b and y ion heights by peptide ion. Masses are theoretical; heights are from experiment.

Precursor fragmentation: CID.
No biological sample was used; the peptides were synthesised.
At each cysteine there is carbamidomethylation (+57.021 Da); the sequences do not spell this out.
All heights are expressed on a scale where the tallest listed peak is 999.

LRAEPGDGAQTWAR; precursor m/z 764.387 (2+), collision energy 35
246.156	4	y2
270.192	47	b2
341.230	29	b3
370.190	5	b7^2
395.204	1	y7^2
432.235	17	y3
434.220	5	b9^2
452.717	3	y8^2
470.272	265	b4
481.228	2	y9^2
498.249	9	b10^2
529.754	68	y10^2
533.283	20	y4
548.773	13	b11^2
567.325	5	b5
594.276	3	y11^2
624.346	15	b6
629.794	2	y12^2
641.812	21	b12^2
661.342	24	y5
677.331	11	b13^2
707.845	23	y13^2
732.379	27	y6
739.373	926	b7
789.400	999	y7
796.395	11	b8
867.432	25	b9
904.427	23	y8
961.449	16	y9
995.490	40	b10
1058.501	530	y10
1096.538	35	b11
1187.544	27	y11
1258.581	88	y12
1282.617	22	b12
1353.655	46	b13

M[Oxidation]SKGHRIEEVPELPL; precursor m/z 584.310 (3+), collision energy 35
182.088	1	b3^2
229.155	227	y2
342.239	20	y3
357.179	1	b6^2
363.170	1	b3
471.281	2	y4
478.243	2	b8^2
542.764	5	b9^2
557.250	4	b5
568.334	34	y5
592.298	27	b10^2
597.840	1	y10^2
640.824	3	b11^2
666.370	1	y11^2
667.403	1	y6
705.346	88	b12^2
713.351	1	b6
761.888	999	b13^2
796.445	1	y7
802.444	1	y14^2
810.414	1	b14^2
826.435	1	b7
925.488	1	y8
955.478	1	b8
1038.572	1	y9
1084.520	1	b9
1183.589	2	b10

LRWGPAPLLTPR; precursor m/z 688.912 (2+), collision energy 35
270.192	260	b2
272.172	112	y2
341.195	24	b6^2
348.724	65	y6^2
373.219	74	y3
384.242	20	y7^2
389.722	56	b7^2
432.769	86	y8^2
446.264	45	b8^2
456.272	36	b3
461.279	23	y9^2
486.303	79	y4
502.806	47	b9^2
513.293	87	b4
553.329	55	b10^2
554.319	64	y10^2
599.388	47	y5
601.856	29	b11^2
610.346	62	b5
632.370	121	y11^2
681.383	158	b6
696.440	292	y6
767.477	72	y7
778.436	30	b7
864.530	528	y8
891.520	211	b8
921.552	527	y9
1004.604	248	b9
1105.652	395	b10
1107.631	999	y10
1202.704	76	b11

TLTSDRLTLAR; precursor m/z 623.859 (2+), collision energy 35
175.119	15	y1
215.139	71	b2
246.156	40	y2
287.190	9	y5^2
316.187	41	b3
359.240	57	y3
365.240	999	y6^2
394.219	17	b7^2
403.219	16	b4
460.288	119	y4
466.270	52	y8^2
501.285	245	b9^2
516.793	182	y9^2
518.246	62	b5
536.803	51	b10^2
573.336	314	y10^2
573.372	314	y5
674.347	94	b6
729.473	70	y6
787.431	44	b7
844.500	34	y7
888.479	88	b8
931.532	14	y8
1001.563	158	b9
1032.580	52	y9
1072.600	372	b10